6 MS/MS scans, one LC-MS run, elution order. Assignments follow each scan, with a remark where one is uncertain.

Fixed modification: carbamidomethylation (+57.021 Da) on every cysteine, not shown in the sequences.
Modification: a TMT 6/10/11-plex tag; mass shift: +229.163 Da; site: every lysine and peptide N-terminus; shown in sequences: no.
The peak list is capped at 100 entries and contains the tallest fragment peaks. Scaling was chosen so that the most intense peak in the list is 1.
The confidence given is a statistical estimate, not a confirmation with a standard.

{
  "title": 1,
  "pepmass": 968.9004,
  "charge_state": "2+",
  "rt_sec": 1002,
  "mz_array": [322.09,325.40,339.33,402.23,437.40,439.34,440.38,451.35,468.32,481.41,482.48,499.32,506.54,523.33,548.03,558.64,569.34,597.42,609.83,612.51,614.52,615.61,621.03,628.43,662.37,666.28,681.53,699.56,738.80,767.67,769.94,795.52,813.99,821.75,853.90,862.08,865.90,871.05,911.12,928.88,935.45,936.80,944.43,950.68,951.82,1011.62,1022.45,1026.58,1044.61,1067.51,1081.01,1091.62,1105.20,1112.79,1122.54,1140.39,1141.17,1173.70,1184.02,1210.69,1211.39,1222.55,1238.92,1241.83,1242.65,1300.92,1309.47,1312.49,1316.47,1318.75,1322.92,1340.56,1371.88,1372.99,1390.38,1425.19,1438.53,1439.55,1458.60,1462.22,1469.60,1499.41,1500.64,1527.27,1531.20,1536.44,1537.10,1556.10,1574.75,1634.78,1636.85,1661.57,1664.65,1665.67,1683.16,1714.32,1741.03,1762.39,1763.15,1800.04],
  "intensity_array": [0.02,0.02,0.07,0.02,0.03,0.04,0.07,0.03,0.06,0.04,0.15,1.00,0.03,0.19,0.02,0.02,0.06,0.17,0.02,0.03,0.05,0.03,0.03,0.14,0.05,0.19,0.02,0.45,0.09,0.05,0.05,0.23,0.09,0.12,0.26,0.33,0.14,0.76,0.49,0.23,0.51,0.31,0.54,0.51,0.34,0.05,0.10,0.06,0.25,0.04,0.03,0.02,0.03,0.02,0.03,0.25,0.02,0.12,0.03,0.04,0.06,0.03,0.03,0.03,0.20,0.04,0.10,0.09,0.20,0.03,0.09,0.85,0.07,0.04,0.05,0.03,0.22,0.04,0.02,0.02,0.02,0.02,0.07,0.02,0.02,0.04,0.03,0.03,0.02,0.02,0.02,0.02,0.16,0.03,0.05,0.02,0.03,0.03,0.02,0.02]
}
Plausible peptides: no reliable match

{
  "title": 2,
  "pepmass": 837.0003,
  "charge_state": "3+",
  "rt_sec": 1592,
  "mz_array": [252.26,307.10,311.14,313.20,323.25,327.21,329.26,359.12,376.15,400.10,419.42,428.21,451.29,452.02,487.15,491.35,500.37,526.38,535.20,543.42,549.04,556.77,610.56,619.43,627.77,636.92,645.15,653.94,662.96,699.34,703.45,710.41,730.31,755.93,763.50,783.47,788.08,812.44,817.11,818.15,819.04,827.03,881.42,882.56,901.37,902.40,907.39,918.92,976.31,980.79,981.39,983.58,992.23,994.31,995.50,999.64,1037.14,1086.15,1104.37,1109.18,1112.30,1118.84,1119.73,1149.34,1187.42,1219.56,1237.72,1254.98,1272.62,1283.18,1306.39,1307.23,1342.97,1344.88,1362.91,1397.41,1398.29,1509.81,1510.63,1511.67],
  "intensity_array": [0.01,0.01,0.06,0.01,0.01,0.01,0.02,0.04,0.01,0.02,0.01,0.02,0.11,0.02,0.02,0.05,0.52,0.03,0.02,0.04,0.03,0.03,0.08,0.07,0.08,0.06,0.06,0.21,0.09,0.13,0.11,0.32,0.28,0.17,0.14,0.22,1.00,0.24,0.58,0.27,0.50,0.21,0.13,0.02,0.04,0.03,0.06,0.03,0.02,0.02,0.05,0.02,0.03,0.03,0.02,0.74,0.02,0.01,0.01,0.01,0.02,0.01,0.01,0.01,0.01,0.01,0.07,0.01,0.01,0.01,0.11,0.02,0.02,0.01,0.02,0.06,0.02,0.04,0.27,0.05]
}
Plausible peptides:
* TASDTDSSY[Phospho]CIPTAGM[Oxidation]S[Phospho]PSR (confidence 65%)
* TAS[Phospho]DTDSSYCIPTAGM[Oxidation]S[Phospho]PSR (confidence 10%)
* T[Phospho]ASDTDSSYCIPTAGM[Oxidation]S[Phospho]PSR (confidence 10%)
* something else (confidence 15%)
Too few site-determining ions to place the modification firmly.
Protein match: GRB2-associated-binding protein 1 (GAB1, Q13480)
Organism: Homo sapiens
Assigned peaks, taking the likeliest candidate: 359.12 y3, 526.38 y4, 730.31 y6, 999.64 y9, 500.37 y9++, 556.77 y10++, 1272.62 y11, 636.92 y11++, 907.39 b7, 1237.72 b9, 699.34 b10++, 1510.63 b11, 755.93 b11++, 918.92 b15++, 703.45 y7-H3PO4, 783.47 y7-H2O, 901.37 y9-H3PO4, 981.39 y9-H2O, 451.29 y9-H3PO4++, 627.77 y11-H2O++, 881.42 b14-H2O++, 1511.67 b11 M+1

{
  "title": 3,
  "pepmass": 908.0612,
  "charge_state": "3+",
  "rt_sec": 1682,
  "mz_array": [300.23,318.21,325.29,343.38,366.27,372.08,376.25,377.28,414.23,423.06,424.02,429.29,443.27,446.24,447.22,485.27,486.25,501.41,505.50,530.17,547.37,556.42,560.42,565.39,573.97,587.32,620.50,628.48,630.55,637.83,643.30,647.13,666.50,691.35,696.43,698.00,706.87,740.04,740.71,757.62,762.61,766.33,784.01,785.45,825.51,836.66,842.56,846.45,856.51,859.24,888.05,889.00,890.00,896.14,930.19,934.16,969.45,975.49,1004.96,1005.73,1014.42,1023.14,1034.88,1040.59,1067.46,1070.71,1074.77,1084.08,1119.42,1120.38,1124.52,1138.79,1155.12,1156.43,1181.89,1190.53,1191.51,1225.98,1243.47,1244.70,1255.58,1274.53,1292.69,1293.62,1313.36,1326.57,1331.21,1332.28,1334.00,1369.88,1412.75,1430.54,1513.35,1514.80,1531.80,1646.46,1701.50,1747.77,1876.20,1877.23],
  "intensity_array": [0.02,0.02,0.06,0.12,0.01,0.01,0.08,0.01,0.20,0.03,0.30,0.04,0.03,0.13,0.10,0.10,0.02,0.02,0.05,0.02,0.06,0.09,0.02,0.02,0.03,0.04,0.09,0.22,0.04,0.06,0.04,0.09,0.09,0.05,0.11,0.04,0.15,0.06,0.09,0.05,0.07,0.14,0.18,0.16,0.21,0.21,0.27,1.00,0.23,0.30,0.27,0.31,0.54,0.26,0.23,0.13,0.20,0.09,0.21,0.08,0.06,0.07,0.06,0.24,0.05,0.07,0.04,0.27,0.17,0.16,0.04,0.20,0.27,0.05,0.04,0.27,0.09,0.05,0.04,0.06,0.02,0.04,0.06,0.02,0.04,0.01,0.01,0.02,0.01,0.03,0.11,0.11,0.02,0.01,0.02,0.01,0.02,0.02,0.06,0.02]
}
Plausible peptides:
* AISEDS[Phospho]GCDSVTDTEPEDEK (confidence 85%)
* AIS[Phospho]EDSGCDSVTDTEPEDEK (confidence 10%)
Too few site-determining ions to place the modification firmly.
Chemical formula: C101[13C]8H175N24[15N]2O50PS
Bonds covered: 13 of 19
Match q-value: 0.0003
Protein match: Phosphoinositide 3-kinase adapter protein 1 (PIK3AP1, Q6ZUJ8)
Organism: Homo sapiens
Assigned peaks, taking the likeliest candidate: 376.25 y1, 505.50 y2, 620.50 y3, 846.45 y5, 424.02 y5++, 975.49 y6, 1292.69 y9, 647.13 y9++, 696.43 y10++, 740.04 y11++, 1155.12 y18++, 414.23 b2, 501.41 b3, 630.55 b4, 969.45 b7, 485.27 b7++, 666.50 b10++, 1430.54 b11, 1531.80 b12, 766.33 b12++, 1747.77 b14, 1274.53 y9-H2O, 706.87 b11-H2O++, 825.51 b14-H3PO4++, 890.00 b15-H3PO4++, 377.28 y1 M+1, 1293.62 y9 M+1

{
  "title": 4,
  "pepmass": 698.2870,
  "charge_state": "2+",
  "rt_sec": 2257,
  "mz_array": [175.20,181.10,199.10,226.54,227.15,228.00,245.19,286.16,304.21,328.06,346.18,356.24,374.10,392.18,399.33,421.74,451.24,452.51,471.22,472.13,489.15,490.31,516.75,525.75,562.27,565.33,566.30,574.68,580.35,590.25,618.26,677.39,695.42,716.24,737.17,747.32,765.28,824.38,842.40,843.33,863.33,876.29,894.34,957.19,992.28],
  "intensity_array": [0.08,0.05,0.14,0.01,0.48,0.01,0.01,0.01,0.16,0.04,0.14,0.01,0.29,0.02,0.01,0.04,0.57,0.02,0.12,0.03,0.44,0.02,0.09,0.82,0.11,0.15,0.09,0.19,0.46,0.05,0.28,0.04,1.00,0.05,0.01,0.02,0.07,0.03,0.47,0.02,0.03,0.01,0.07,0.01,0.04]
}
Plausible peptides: no confident match

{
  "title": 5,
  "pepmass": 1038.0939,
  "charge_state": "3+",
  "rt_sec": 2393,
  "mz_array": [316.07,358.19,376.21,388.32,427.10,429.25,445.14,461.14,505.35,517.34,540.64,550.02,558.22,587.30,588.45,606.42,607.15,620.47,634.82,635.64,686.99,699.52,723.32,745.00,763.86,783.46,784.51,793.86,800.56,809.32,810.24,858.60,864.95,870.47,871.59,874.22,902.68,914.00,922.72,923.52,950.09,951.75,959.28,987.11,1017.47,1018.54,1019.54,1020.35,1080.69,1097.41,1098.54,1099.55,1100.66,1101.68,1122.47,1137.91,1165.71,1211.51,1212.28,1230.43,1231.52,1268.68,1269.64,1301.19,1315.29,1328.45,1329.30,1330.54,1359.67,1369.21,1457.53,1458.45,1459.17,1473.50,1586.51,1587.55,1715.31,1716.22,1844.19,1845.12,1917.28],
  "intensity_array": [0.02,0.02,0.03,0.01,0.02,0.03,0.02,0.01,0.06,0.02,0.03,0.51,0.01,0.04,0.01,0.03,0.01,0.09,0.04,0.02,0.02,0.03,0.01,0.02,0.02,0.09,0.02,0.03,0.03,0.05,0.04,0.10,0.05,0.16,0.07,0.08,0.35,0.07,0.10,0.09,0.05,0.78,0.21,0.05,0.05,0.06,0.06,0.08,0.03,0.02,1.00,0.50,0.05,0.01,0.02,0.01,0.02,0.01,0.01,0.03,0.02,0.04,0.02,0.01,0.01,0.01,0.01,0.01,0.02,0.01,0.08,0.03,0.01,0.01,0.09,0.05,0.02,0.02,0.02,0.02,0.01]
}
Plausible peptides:
* QASAS[Phospho]Y[Phospho]DSEEEEEGLPMSYDEK (confidence 30%)
* QASAS[Phospho]YDS[Phospho]EEEEEGLPMSYDEK (confidence 30%)
* QASASY[Phospho]DS[Phospho]EEEEEGLPMSYDEK (confidence 15%)
* QAS[Phospho]AS[Phospho]YDSEEEEEGLPMSYDEK (confidence 10%)
* something else (confidence 15%)
Too few site-determining ions to place the modification firmly.
Protein match: Bromodomain-containing protein 3 (BRD3, Q15059)
Organism: Homo sapiens
Assigned peaks, taking the likeliest candidate: 376.21 y1, 505.35 y2, 620.47 y3, 783.46 y4, 870.47 y5, 1098.54 y7, 550.02 y7++, 606.42 y8++, 1268.68 y9, 634.82 y9++, 699.52 y10++, 429.25 b2, 587.30 b4, 1328.45 b9, 1457.53 b10, 1586.51 b11, 793.86 b11++, 858.60 b12++, 922.72 b13++, 951.75 b14++, 1080.69 y7-H2O, 1230.43 b9-H3PO4, 745.00 b11-H3PO4++, 809.32 b12-H3PO4++, 914.00 b13-H2O++, 902.68 b14-H3PO4++, 959.28 b15-H3PO4++, 588.45 b4 M+1, 784.51 y4 M+1, 871.59 y5 M+1, 1099.55 y7 M+1, 1231.52 b9-H3PO4 M+1, 1269.64 y9 M+1, 1329.30 b9 M+1, 1458.45 b10 M+1, 1587.55 b11 M+1

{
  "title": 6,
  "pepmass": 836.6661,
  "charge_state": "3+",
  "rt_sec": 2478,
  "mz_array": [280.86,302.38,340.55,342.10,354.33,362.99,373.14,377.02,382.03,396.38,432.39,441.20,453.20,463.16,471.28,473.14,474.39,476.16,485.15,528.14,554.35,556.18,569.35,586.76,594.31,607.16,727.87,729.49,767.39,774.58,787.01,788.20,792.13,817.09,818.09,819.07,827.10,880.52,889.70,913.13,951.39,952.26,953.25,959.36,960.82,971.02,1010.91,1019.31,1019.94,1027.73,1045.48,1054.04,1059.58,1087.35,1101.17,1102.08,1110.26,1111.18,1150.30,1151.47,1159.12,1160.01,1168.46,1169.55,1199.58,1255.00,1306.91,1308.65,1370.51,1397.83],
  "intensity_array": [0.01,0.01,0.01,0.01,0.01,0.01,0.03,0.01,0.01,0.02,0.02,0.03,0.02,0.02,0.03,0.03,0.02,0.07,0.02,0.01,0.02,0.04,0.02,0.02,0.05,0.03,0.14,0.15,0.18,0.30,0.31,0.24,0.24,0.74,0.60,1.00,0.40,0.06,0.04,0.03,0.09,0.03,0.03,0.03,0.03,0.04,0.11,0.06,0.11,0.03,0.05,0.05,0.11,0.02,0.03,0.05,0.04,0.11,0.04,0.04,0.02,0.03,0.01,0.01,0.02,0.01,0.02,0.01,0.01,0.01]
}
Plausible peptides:
* GGSYSQAACS[Phospho]DS[Phospho]AQGSDVSLTA (confidence 30%)
* GGSYSQAACSDS[Phospho]AQGS[Phospho]DVSLTA (confidence 15%)
* GGSYSQAACS[Phospho]DSAQGS[Phospho]DVSLTA (confidence 10%)
* something else (confidence 45%)
Too few site-determining ions to place the modification firmly.
Assigned peaks, taking the likeliest candidate: 594.31 b4, 951.39 b8, 1059.58 b18++, 373.14 y4-H2O, 767.39 b13-H3PO4++, 960.82 b17-H3PO4++, 1054.04 b19-H3PO4++

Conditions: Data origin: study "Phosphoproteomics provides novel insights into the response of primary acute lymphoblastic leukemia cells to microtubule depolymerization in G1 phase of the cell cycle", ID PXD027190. Origin (species): Homo sapiens. The study asks which protein expression and phosphorylation changes follow microtubule depolymerization by vincristine in G1-phase primary acute lymphoblastic leukemia cells. Elutriated G1 cells were treated with vehicle or vincristine for 12 h, with or without palbociclib pretreatment to block death induction, in biological triplicate and measured by TMT-multiplexed phosphoproteomics and total proteomics. RIPA lysis, FASP trypsin/LysC digestion, TMT10-plex labelling, TiO2 and Fe-NTA phosphopeptide enrichment, basic pH RP fractionation into 18 super-fractions, nanoLC C18, Orbitrap Fusion Lumos SPS-MS3. Sample conditions: strain: ALL-5 primary acute lymphoblastic leukemia cells; material: cells (G1 phase, elutriated); health: acute lymphoblastic leukemia; medium: Iscove's Modified Dulbecco's Medium with supplements; extract: phosphopeptide enriched (TiO2 and Fe-NTA). Proteolytic enzyme: trypsin. Spectra from Orbitrap Fusion Lumos. Low-resolution MS/MS; allow 0.5 m/z on fragment masses.